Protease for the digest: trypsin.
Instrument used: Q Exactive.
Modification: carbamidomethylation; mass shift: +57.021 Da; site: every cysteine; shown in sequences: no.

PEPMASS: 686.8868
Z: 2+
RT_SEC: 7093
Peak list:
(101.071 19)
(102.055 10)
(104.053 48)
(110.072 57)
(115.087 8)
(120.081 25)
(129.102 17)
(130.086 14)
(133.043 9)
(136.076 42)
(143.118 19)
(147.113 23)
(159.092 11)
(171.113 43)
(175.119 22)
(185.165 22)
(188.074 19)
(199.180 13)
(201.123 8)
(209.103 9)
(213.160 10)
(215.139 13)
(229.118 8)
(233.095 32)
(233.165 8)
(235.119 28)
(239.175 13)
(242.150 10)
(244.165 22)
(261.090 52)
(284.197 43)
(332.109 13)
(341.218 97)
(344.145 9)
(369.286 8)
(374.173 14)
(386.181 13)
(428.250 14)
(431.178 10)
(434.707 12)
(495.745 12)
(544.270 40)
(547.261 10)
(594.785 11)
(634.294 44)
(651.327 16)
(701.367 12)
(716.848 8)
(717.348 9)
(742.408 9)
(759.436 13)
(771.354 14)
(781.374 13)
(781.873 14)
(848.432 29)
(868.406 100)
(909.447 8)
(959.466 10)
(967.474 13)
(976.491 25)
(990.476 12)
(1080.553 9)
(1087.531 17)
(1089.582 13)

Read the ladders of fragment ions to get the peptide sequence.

The precursor ion at m/z 686.8868 carries charge 2+, so its neutral mass is 1371.759 Da.

Here is the y series, read from the C-terminus and starting from water plus a proton (19.018):
y1 147.113: +128.095 = K
y2 244.165: +97.052 = P
y3 341.218: +97.053 = P
y4 428.250: +87.032 = S
y6 701.367: +273.117 = a gap, perhaps C(+57.02) + L/I, or S + W
y7 848.432: +147.065 = F
y8 976.491: +128.059 = Q
y9 1089.582: +113.091 = L/I
MH+ minus the last y ion: 283.18 = a stretch that the mass alone does not identify

b series, reading in from the N-terminus, initial value a proton (1.007):
b2 171.113: +170.106 = a gap, perhaps A + V, or G + L/I
b3 284.197: +113.084 = L/I

Combined: [gap 170.106]LLQF[gap 273.117]SPPK. These steps give only the mass of each gap. Each L may be isoleucine.

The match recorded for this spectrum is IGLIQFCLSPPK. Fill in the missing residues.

IG accounts for the 170.106 gap (calc. 170.106).
C[Carbamidomethyl]L accounts for the 273.117 gap (calc. 273.115).
Its calculated mass is 1371.758 Da, and the precursor gives 1371.759.

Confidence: firm, 99%
Assigned peaks: immonium Q = 101.071, immonium F = 120.081, y1-H2O = 129.102, y1-NH3 = 130.086, immonium C(cam) = 133.043, a2 = 143.118, y1 = 147.113, b2 = 171.113, y2 = 244.165, b3 = 284.197, y3 = 341.218, y4 = 428.250, y6 = 701.367, y7 = 848.432, y8-NH3 = 959.466, y8 = 976.491, y9 = 1089.582